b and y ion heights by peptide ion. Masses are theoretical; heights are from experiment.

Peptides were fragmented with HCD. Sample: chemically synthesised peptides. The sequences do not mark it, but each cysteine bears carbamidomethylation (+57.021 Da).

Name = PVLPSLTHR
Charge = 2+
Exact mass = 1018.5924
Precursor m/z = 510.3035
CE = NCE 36
175.119 26 y1 / 197.128 69 b2 / 310.213 9 b3 / 312.178 1 y2 / 355.701 17 y6^2+ /
412.243 2 y7^2+ / 413.226 4 y3 / 526.310 3 y4 / 613.342 13 y5 / 710.394 100 y6 /
823.478 29 y7 / 922.547 8 y8

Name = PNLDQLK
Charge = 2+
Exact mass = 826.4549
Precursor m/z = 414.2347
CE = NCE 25
147.113 46 y1 / 212.103 46 b2 / 260.197 11 y2 / 325.187 13 b3 / 388.255 12 y3 /
440.214 17 b4 / 503.282 31 y4 / 568.273 11 b5 / 616.366 64 y5 / 681.357 6 b6 /
730.409 100 y6

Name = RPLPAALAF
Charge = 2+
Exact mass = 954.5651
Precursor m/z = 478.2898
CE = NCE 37
166.086 58 y1 / 232.653 2 b4^2+ / 237.123 18 y2 / 254.161 2 b2 / 268.171 1 b5^2+ /
303.690 5 b6^2+ / 367.245 4 b3 / 535.335 18 b5 / 606.372 100 b6 / 702.419 2 y7 /
719.456 48 b7 / 790.493 15 b8

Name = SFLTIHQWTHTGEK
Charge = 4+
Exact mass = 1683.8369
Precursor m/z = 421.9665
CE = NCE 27
147.113 14 y1 / 235.108 31 b2 / 286.145 8 y5^2+ / 333.177 7 y3 / 336.669 4 y6^2+ /
348.192 1 b3 / 375.181 20 y9^3+ / 412.876 19 y10^3+ / 429.709 5 y7^2+ / 434.225 19 y4 /
446.558 43 y11^3+ / 484.253 100 y12^3+ / 493.738 4 y8^2+ / 533.276 5 y13^3+ / 562.268 99 y9^2+ /
571.283 15 y5 / 618.810 39 y10^2+ / 669.333 68 y11^2+ / 672.331 13 y6 / 725.875 8 y12^2+ /
858.410 19 y7 / 986.469 17 y8 / 1123.528 2 y9

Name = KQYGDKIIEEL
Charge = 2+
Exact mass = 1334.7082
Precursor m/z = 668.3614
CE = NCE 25
132.102 15 y1 / 257.161 10 b2 / 261.145 18 y2 / 390.187 21 y3 / 420.224 13 b3 /
473.771 4 b8^2+ / 503.271 12 y4 / 538.293 26 b9^2+ / 592.273 15 b5 / 602.814 100 b10^2+ /
604.314 6 y10^2+ / 720.367 10 b6 / 744.450 10 y6 / 833.452 23 b7 / 916.499 15 y8 /
946.536 52 b8 / 1075.578 36 b9 / 1079.562 64 y9 / 1204.621 6 b10 / 1207.620 35 y10

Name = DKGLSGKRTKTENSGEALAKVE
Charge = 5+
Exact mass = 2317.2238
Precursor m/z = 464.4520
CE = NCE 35
148.060 23 y1 / 223.634 4 y4^2+ / 244.129 14 b2 / 247.129 26 y2 / 280.176 18 y5^2+ /
301.151 5 b3 / 315.695 2 y6^2+ / 375.224 28 y3 / 391.563 1 b11^3+ / 414.235 4 b4 /
421.746 1 b8^2+ / 434.577 1 b12^3+ / 446.261 100 y4 / 459.240 1 y13^3+ / 472.270 1 b9^2+ /
472.592 2 b13^3+ / 501.267 2 b5 / 501.602 3 b14^3+ / 509.264 6 y10^2+ / 520.609 15 b15^3+ /
544.957 1 y15^3+ / 558.288 7 b6 / 559.345 15 y5 / 563.624 20 b16^3+ / 586.841 2 b11^2+ /
587.303 12 b17^3+ / 630.382 4 y6 / 651.362 4 b12^2+ / 692.375 1 y20^3+ / 708.384 4 b13^2+ /
751.900 3 b14^2+ / 780.410 6 b15^2+ / 816.446 2 y8 / 816.931 1 y15^2+ / 844.932 11 b16^2+ /
880.450 3 b17^2+

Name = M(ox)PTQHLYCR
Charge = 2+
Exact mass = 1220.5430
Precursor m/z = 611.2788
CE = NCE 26
175.119 23 y1 / 245.095 35 b2 / 335.150 33 y2 / 374.682 13 y5^2+ / 474.202 9 b4 /
489.235 100 y7^2+ / 498.213 53 y3 / 537.761 56 y8^2+ / 724.345 12 b6 / 748.356 89 y5 /
876.414 53 y6 / 977.462 52 y7 / 1047.439 8 b8 / 1074.515 13 y8

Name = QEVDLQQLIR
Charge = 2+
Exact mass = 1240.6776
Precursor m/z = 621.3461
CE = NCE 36
175.119 41 y1 / 258.108 22 b2 / 288.203 18 y2 / 357.177 11 b3 / 401.287 20 y3 /
472.204 1 b4 / 529.346 44 y4 / 585.288 1 b5 / 657.404 62 y5 / 770.488 73 y6 /
885.515 100 y7 / 984.584 79 y8 / 1113.626 12 y9

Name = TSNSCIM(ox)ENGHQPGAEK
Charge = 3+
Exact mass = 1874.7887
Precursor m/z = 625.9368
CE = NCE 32
147.113 14 y1 / 189.087 39 b2 / 276.155 8 y2 / 383.696 5 y7^2+ / 390.162 4 b4 /
404.214 7 y4 / 469.228 7 y9^2+ / 501.267 100 y5 / 607.267 30 y11^2+ / 629.325 11 y6 /
663.809 32 y12^2+ / 743.824 24 y13^2+ / 787.340 35 y14^2+ / 823.406 14 y8 / 844.362 25 y15^2+ /
887.878 4 y16^2+ / 937.449 16 y9 / 1066.491 13 y10 / 1213.527 14 y11

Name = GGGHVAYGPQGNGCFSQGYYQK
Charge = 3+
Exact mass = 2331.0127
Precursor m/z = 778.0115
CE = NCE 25
147.113 22 y1 / 275.171 21 y2 / 393.693 4 y6^2+ / 398.690 14 b9^2+ / 408.199 26 b5 /
438.235 65 y3 / 462.720 38 b10^2+ / 479.236 33 b6 / 491.230 19 b11^2+ / 510.743 5 y8^2+ /
548.252 18 b12^2+ / 576.763 58 b13^2+ / 590.758 14 y9^2+ / 601.298 17 y4 / 619.269 12 y10^2+ /
642.299 78 b7 / 656.778 23 b14^2+ / 658.320 85 y5 / 676.290 18 y11^2+ / 699.321 70 b8 /
704.801 19 y12^2+ / 730.312 16 b15^2+ / 773.828 10 b16^2+ / 786.378 33 y6 / 817.357 26 y14^2+ /
837.858 15 b17^2+ / 845.868 28 y15^2+ / 866.368 13 b18^2+ / 873.410 100 y7 / 924.432 50 b10 /
927.399 17 y16^2+ / 947.900 14 b19^2+ / 962.918 4 y17^2+ / 981.454 25 b11 / 1020.479 98 y8 /
1029.432 4 b20^2+ / 1093.461 11 b21^2+ / 1095.497 18 b12 / 1152.518 12 b13 / 1180.509 36 y9 /
1237.531 48 y10 / 1312.549 11 b14 / 1351.574 17 y11 / 1408.595 41 y12

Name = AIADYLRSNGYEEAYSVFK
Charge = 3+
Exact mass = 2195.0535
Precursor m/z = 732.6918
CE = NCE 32
147.113 27 y1 / 185.128 53 b2 / 197.128 5 y3^2+ / 256.166 5 b3 / 294.181 43 y2 /
371.193 5 b4 / 393.250 5 y3 / 480.282 19 y4 / 643.345 16 y5 / 714.382 14 y6 /
775.368 5 y13^2+ / 831.910 13 y14^2+ / 843.425 12 y7 / 913.441 26 y15^2+ / 970.955 19 y16^2+ /
972.467 21 y8 / 1006.473 100 y17^2+ / 1061.537 4 b10

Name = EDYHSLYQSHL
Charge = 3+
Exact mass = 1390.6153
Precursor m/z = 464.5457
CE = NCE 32
132.102 4 y1 / 269.161 100 y2 / 324.161 7 y5^2+ / 356.193 76 y3 / 484.251 44 y4 /
492.749 12 y8^2+ / 545.199 4 b4 / 574.280 3 y9^2+ / 631.794 5 y10^2+ / 632.231 4 b5 /
647.315 43 y5 / 745.315 3 b6 / 760.399 4 y6 / 847.431 12 y7

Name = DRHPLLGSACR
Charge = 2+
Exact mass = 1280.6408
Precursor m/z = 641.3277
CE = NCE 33
175.119 16 y1 / 272.135 22 b2 / 409.194 9 b3 / 437.234 2 y8^2+ / 505.764 8 y9^2+ /
550.240 5 y5 / 583.814 100 y10^2+ / 619.331 4 b5 / 663.324 4 y6 / 732.415 3 b6 /
776.408 2 y7 / 873.461 38 y8 / 947.506 3 b9 / 1010.520 32 y9 / 1107.536 3 b10